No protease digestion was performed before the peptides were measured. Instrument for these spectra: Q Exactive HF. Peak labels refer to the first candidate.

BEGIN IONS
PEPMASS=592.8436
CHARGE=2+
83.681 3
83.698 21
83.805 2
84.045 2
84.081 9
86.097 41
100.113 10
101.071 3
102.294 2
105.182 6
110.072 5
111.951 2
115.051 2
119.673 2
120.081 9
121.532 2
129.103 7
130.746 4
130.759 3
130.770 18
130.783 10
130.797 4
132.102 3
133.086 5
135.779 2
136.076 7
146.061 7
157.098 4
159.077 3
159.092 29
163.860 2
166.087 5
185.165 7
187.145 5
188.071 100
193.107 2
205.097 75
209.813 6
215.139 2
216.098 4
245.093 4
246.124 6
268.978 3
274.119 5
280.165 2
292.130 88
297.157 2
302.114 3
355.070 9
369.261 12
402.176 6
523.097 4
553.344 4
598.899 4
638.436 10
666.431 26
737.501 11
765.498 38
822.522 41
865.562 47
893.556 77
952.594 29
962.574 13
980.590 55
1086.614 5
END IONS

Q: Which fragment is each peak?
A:
| m/z | ion |
|---|---|
| 205.097 | y1 +W |
| 292.130 | y2 +S |
| 369.261 | b3 +IVR |
| 553.344 | b5 +PS |
| 666.431 | b6 +I |
| 765.498 | b7 +V |
| 822.522 | b8 +G |
| 893.556 | b9 +A |
| 980.590 | b10 +S |
| 274.119 | y2-H2O |
| 402.176 | y4-H2O |
| 962.574 | b10-H2O |
| 185.165 | a2 |
| 638.436 | a6 |
| 737.501 | a7 |
| 865.562 | a9 |
| 952.594 | a10 |
| 129.103 | int VG-CO |
| 157.098 | int VG |
| 159.077 | int AS |
| 216.098 | int GAS |
| 86.097 | imm(L/I) |
| 159.092 | imm(W) |

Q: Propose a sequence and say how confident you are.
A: IVRPSIVGASW
How sure: 99%
Could also be: n/a